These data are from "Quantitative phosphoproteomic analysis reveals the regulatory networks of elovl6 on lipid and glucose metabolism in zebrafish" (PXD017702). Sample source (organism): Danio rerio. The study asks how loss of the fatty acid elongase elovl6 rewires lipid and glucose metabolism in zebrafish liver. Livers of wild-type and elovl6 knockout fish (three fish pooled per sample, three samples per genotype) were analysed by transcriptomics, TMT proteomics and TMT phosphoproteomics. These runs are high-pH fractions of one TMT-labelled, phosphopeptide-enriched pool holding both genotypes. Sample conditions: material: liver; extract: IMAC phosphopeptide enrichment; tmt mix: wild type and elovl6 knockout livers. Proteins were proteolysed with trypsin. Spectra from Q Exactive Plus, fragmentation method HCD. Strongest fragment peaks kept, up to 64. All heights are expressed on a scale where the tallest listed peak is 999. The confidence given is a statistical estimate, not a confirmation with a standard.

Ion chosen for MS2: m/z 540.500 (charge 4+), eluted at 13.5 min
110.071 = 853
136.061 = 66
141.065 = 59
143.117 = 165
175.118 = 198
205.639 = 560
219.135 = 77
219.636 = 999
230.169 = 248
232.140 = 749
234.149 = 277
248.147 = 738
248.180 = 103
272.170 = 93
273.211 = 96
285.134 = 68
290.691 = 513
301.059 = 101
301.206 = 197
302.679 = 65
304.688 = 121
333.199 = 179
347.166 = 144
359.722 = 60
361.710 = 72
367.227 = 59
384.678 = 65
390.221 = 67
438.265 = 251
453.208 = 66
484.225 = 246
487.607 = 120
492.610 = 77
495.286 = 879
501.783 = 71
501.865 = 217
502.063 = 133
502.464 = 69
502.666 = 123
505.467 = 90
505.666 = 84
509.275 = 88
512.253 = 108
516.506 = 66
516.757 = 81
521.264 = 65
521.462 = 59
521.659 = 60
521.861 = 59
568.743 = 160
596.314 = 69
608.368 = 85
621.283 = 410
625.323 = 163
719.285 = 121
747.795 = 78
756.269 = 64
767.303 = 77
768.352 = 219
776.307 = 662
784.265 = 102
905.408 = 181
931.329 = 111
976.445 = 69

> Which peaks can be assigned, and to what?
110.071 = imm H; 175.118 = y1; 219.636 = b2(2+); 230.169 = cleaved tag; 232.140 = y2; 248.147 = b3(2+); 273.211 = a1; 285.134 = int HF; 301.206 = b1; 304.688 = b4(2+); 333.199 = b5(2+); 347.166 = y3; 361.710 = b6(2+); 384.678 = y6(2+); 390.221 = b7(2+); 438.265 = b2; 453.208 = y7(2+); 484.225 = y4; 495.286 = b3; 512.253 = b9(2+); 568.743 = y9(2+); 608.368 = b4; 621.283 = y5; 719.285 = y12(2+); 747.795 = y13(2+); 767.303 = y14-H2O(2+); 768.352 = y6; 776.307 = y14(2+); 905.408 = y7; 976.445 = y8

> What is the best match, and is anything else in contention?
[TMT6plex]-AHGLGGGEDC[Carbamidomethyl]AHFHHDGR (0.99)

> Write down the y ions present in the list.
y1, y2, y3, y4, y5, y6, y7, y8, y9, y12, y13 and y14.

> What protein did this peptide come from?
Asialoglycoprotein receptor 1 (asgr1a, F8W3Q0), residues 261 to 278.

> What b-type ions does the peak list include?
b1, b2, b3, b4, b5, b6, b7 and b9.

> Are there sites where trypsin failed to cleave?
No site was missed.